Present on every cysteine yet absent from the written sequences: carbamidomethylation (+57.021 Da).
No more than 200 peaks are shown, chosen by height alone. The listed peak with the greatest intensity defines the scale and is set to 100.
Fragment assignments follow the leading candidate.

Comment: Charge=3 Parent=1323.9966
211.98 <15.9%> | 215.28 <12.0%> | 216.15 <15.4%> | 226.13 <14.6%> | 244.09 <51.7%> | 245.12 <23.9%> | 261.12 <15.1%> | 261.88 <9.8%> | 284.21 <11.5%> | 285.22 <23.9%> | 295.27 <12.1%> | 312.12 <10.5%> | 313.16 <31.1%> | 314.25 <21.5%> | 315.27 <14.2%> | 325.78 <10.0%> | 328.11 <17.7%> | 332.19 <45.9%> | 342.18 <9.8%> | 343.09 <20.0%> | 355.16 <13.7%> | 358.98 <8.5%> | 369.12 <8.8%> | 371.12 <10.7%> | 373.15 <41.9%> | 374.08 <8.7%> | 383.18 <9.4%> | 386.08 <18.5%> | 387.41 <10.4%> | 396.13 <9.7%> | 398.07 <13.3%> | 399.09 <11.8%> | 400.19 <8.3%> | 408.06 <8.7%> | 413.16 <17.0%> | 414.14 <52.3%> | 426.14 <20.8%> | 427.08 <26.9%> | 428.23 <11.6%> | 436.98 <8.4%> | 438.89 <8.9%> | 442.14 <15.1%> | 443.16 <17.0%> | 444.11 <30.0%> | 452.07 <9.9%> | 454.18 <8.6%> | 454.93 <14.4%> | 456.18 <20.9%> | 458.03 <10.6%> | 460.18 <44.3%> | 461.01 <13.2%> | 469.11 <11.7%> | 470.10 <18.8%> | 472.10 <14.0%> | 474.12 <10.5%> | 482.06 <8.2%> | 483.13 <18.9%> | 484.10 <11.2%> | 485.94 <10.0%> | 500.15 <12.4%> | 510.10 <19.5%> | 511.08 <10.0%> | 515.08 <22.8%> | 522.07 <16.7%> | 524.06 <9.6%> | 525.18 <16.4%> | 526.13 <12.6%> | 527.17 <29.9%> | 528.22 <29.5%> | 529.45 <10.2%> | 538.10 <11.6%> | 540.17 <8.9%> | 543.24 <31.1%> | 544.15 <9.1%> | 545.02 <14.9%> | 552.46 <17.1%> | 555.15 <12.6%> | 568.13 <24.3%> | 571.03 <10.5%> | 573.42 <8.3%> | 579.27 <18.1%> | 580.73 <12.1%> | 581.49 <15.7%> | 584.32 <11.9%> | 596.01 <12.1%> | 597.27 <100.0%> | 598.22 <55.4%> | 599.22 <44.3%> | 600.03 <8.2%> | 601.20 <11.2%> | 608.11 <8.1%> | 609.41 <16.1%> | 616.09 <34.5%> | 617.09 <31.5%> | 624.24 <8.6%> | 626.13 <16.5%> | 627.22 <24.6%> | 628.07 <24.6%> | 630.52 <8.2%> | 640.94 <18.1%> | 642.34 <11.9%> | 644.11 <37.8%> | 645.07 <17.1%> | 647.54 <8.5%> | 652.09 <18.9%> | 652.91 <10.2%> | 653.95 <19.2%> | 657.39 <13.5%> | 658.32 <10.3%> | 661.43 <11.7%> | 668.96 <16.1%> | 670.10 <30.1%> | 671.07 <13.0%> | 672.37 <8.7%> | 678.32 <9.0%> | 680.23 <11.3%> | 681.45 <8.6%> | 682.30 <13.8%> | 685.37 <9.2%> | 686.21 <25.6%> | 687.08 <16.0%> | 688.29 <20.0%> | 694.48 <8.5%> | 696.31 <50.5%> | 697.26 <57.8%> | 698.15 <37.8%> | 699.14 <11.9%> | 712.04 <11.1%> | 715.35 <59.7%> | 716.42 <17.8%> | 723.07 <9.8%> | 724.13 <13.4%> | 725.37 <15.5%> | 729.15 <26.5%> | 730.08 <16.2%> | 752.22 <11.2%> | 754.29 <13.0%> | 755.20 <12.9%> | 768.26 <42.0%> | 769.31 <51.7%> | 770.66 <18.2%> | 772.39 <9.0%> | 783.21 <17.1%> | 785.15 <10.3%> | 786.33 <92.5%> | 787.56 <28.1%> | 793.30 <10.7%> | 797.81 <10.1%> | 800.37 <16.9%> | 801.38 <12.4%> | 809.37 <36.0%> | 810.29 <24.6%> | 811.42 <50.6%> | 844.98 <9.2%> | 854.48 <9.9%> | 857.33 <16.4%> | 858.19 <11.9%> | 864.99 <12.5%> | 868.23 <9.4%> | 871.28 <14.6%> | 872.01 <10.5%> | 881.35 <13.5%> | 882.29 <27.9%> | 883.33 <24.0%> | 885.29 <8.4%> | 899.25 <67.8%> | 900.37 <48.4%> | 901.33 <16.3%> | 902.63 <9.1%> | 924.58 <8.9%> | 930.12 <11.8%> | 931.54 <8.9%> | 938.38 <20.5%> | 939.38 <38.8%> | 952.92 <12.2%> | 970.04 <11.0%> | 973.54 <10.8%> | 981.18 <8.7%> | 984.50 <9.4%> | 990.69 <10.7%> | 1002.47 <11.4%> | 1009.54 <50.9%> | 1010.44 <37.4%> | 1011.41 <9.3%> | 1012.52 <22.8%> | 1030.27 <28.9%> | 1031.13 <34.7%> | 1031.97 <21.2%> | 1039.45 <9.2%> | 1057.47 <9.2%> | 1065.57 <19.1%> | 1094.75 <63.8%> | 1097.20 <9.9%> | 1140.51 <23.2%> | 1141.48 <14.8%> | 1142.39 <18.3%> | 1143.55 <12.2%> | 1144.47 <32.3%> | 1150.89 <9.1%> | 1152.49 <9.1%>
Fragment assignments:
* 261.12 = y(3)
* 332.19 = y(4)
* 460.18 = y(5)
* 597.27 = y(6)
* 696.31 = y(7)
* 809.37 = y(8)
* 938.38 = y(9)
* 1009.54 = y(10)
* 1140.51 = y(11)
* 1065.57 = y(19)^2
* 414.14 = b(4)
* 543.24 = b(5)
* 644.11 = b(6)
* 715.35 = b(7)
* 786.33 = b(8)
* 899.25 = b(9)
* 525.18 = b(5)-18
* 697.26 = b(7)-18
* 768.26 = b(8)-18
* 769.31 = b(8)-17
* 461.01 = y(5) iso1
* 544.15 = b(5) iso1
* 645.07 = b(6) iso1
* 716.42 = b(7) iso1
* 900.37 = b(9) iso1
* 1010.44 = y(10) iso1
* 1141.48 = y(11) iso1
First choice: AVNEETAALMLTNPNTLGLFEEQITEMAEIVHQAGGK
How sure: firm
Modified residues: none
Molecular formula: C171H277N45O59S2
Monoisotopic mass: 3968.9500 Da
Mass error: +4.5 ppm
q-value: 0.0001
Organism: Bacillus subtilis

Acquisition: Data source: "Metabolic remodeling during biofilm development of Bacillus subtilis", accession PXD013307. Material from Bacillus subtilis subsp. subtilis NCIB 3610 = ATCC 6051 = DSM 10 was analysed. Conditions of this sample: strain: NCIB 3610; material: pellicle biofilm cells; time: 32 h. Protein cleavage by trypsin. Fragmentation was done with HCD. The fragment scans are low resolution (about ±0.5 m/z).